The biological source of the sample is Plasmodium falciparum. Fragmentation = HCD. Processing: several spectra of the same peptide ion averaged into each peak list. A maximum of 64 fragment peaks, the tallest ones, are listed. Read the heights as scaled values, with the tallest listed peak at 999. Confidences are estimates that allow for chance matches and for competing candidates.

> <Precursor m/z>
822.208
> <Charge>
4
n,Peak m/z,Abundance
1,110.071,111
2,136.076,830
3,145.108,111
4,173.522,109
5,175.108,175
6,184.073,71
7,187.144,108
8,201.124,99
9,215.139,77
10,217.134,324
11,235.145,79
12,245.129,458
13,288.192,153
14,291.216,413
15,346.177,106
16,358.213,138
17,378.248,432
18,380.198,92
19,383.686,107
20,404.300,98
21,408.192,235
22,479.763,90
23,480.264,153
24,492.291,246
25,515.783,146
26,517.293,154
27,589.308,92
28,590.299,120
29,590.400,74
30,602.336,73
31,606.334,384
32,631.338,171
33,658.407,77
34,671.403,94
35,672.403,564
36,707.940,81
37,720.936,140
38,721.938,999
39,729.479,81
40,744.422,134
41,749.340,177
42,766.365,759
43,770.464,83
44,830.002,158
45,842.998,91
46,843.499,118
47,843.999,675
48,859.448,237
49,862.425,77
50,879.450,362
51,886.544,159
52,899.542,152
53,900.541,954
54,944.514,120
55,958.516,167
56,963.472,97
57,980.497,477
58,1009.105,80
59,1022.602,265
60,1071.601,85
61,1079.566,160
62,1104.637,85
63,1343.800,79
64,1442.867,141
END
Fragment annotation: Y immonium = 136.076; tag ion = 145.108; internal TL-CO = 187.144; internal VT = 201.124; internal TL = 215.139; internal PF-CO = 217.134; internal PF = 245.129; y1 = 291.216; internal PFL = 358.213; y2 = 378.248; y5²⁺ = 383.686; internal PFY = 408.192; y3 = 492.291; b3 = 517.293; y4-NH3 = 589.308; internal PFLPF = 602.336; y4 = 606.334; b4 = 631.338; b9²⁺ = 672.403; b10²⁺ = 721.938; b5 = 744.422; y5-NH3 = 749.340; y5 = 766.365; b11²⁺ = 770.464; b12²⁺ = 843.999; b6 = 859.448; y6-NH3 = 862.425; y6 = 879.450; b13²⁺ = 900.541; b7 = 958.516; y7-NH3 = 963.472; y7 = 980.497; b15²⁺ = 1022.602; b8 = 1071.601; y8 = 1079.566; b9 = 1343.800; b10 = 1442.867
Assignment: [iTRAQ4plex]-MLQNLDVIK[iTRAQ4plex]VPFLPFYVTLC[Carbamidomethyl]NNSK[iTRAQ4plex] (firm)
Modified residues: an iTRAQ 4-plex tag on the N-terminus, an iTRAQ 4-plex tag on K9, carbamidomethylation on C20 and an iTRAQ 4-plex tag on K24